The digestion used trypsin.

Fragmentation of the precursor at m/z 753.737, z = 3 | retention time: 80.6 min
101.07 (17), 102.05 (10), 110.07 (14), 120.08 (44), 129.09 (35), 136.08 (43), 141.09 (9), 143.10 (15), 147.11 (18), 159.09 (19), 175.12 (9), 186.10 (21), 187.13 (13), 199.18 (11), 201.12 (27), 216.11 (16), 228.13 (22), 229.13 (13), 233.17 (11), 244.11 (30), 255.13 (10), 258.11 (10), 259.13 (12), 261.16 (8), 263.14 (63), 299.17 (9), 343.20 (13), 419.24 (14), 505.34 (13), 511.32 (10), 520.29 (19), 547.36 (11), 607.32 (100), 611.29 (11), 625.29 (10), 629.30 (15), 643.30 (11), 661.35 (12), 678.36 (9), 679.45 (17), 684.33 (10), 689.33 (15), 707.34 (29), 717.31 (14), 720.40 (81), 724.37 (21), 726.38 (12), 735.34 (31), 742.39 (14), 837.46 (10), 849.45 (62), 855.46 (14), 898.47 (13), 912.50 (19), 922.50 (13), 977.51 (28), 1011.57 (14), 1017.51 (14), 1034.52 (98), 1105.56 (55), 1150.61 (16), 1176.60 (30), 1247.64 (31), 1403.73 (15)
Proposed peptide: GWGQSIIIGVAAAGEEISTRPF
Estimated confidence: high, 90%
Chemical formula: C102H159N27O31
Calculated mass: 2258.1695 Da
Bond coverage: 12 of 21
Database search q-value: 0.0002
Peaks accounted for: 263.14 y2 +PF, 419.24 y3 +R, 520.29 y4 +T, 607.32 y5 +S, 720.40 y6 +I, 849.45 y7 +E, 244.11 b2 +GW, 629.30 b6, 742.39 b7 +I, 855.46 b8 +I, 912.50 b9 +G, 1011.57 b10 +V, 1017.51 y9-H2O, 611.29 b6-H2O, 724.37 b7-H2O, 837.46 b8-H2O, 216.11 a2, 258.11 int(AGE), 299.17 int(GVAA), 101.07 imm(Q), 120.08 imm(F), 159.09 imm(W)